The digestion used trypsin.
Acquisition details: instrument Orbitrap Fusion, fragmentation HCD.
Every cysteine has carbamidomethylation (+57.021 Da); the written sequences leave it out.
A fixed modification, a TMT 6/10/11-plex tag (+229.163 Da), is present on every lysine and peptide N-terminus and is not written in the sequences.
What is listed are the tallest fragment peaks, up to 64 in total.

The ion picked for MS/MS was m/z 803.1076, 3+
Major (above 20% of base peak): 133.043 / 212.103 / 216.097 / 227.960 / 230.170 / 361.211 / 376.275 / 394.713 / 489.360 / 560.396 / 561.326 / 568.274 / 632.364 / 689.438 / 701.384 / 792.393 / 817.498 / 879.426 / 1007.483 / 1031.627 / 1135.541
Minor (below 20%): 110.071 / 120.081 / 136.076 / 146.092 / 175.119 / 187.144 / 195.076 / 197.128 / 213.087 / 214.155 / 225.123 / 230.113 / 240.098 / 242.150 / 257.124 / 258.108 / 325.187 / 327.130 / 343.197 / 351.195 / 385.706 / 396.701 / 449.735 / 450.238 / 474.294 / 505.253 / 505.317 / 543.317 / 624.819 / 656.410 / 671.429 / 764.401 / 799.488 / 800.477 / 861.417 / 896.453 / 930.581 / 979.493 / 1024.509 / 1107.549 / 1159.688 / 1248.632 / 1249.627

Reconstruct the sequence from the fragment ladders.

The neutral mass of the precursor (m/z 803.1076, 3+) is 2406.301 Da.

From the C-terminus, the y series, with water plus one proton (19.018) as its origin:
y1 376.275: +357.257 = K(+229.16)
y2 489.360: +113.085 = L/I
y3 560.396: +71.036 = A
y4 689.438: +129.042 = E
y5 817.498: +128.060 = Q
y6 930.581: +113.083 = L/I
y7 1031.627: +101.046 = T
y8 1159.688: +128.061 = Q
Remainder from the last y ion to MH+: 1247.62 = a gap that this step does not resolve

b ladder from the N-terminus, baseline proton = 1.007:
b1 361.211: +360.204 = M with the terminal +229.16
b2 474.294: +113.083 = L/I
b3 561.326: +87.032 = S
b4 632.364: +71.038 = A
b5 792.393: +160.029 = C(+57.02)
b6 879.426: +87.033 = S
b7 1007.483: +128.057 = Q
b8 1135.541: +128.058 = Q
b9 1248.632: +113.091 = L/I

The matched sequence, MLSACSQQIQTIQEALK, has a theoretical mass of 2406.302 Da. Telling L from I takes more than these masses.

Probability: 99%
Annotation:
133.043 imm(C(cam))
212.103 internal QT-H2O
214.155 internal QI-CO
216.097 internal SQ
230.113 internal QT
230.170 whole tag
240.098 internal QE-H2O
242.150 internal QI
257.124 internal QQ
258.108 internal QE
325.187 internal IQT-H2O
343.197 internal IQT
361.211 b1
376.275 y1
474.294 b2
489.360 y2
543.317 b3-H2O
560.396 y3
561.326 b3
632.364 b4
671.429 y4-H2O
689.438 y4
764.401 a5
792.393 b5
799.488 y5-H2O
800.477 y5-NH3
817.498 y5
861.417 b6-H2O
879.426 b6
930.581 y6
979.493 a7
1007.483 b7
1031.627 y7
1107.549 a8
1135.541 b8
1159.688 y8
1248.632 b9